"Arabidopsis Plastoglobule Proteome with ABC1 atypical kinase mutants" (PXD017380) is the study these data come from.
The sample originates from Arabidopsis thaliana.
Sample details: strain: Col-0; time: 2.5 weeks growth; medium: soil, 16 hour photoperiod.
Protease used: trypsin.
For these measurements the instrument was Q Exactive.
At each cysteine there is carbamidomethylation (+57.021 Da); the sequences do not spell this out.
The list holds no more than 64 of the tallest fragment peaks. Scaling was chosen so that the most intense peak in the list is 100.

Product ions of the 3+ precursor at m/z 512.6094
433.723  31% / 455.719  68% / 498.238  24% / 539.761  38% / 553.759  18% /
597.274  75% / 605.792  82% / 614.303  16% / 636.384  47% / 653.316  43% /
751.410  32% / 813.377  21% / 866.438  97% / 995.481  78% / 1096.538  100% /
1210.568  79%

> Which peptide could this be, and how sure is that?
IVINTEDDSFVKR - almost certain

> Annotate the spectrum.
y7^2 433.723
y9-H2O^2 539.761
y10-NH3^2 597.274
y10^2 605.792
y5 636.384
y6 751.410
y7 866.438
y8 995.481
y9 1096.538
y10 1210.568